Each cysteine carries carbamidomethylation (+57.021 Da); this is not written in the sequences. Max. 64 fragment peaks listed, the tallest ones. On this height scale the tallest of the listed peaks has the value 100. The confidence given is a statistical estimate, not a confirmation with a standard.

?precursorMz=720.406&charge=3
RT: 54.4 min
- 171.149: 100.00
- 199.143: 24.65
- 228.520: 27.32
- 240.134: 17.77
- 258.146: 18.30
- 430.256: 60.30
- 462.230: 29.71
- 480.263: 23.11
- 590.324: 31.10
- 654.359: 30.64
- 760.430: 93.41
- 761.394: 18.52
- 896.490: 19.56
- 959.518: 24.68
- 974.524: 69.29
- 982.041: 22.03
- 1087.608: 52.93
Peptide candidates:
  VVGIEKDFAIIDVGLKTEGR (0.90)
Modifications: none
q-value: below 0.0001
Protein: 30S ribosomal protein S1 (CCNA_03702, A0A0H3CCW5)
Protein positions: 37-56
Protein's organism: Caulobacter vibrioides
Precursor neutral mass: 2158.196 Da
What each peak is:
- 171.149: 100.00 [a2]
- 199.143: 24.65 [b2]
- 228.520: 27.32 [unknown]
- 240.134: 17.77 [internal-EK-18]
- 258.146: 18.30 [internal-EK]
- 430.256: 60.30 [y8^2]
- 462.230: 29.71 [y4]
- 480.263: 23.11 [b9^2]
- 590.324: 31.10 [y5]
- 654.359: 30.64 [y18^3]
- 760.430: 93.41 [y7]
- 761.394: 18.52 [unknown]
- 896.490: 19.56 [unknown]
- 959.518: 24.68 [b9]
- 974.524: 69.29 [y9]
- 982.041: 22.03 [unknown]
- 1087.608: 52.93 [y10]

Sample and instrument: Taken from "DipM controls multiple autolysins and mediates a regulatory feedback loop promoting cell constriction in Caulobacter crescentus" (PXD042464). The sample was obtained from Caulobacter vibrioides. Recorded for this sample: strain: NA1000 derivative; material: cells; extract: anti-FLAG co-immunoprecipitation after formaldehyde crosslinking. The proteins underwent trypsin digestion. The mass spectrometer used was Q Exactive Plus, with HCD as the fragmentation method.